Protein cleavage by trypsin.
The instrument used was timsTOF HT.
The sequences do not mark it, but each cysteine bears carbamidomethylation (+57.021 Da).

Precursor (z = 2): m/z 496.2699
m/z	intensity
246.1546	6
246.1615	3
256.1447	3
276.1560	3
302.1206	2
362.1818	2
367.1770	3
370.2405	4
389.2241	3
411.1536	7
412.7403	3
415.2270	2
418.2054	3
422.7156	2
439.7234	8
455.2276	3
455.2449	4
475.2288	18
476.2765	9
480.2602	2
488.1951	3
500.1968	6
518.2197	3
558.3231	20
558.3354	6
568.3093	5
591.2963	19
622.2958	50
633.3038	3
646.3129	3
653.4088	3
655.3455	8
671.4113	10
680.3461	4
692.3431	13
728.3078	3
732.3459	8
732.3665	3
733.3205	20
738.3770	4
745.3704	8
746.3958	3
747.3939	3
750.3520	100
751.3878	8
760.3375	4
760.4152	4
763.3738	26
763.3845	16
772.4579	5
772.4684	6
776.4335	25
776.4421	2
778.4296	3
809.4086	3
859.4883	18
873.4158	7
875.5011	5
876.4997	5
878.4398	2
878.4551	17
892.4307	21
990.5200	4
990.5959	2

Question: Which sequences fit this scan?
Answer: IKQFGGDAR
P(correct): 99%

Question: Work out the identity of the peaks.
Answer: y(2) (246.1546), b(3) (370.2405), y(4) (418.2054), y(8)++ (439.7234), y(5) (475.2288), y(6) (622.2958), y(7)-H2O (732.3459), y(7)-NH3 (733.3205), b(7) (746.3958), y(7) (750.3520), y(8) (878.4551)

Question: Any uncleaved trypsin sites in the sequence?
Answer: Missed cleavage count: 1; located after K2.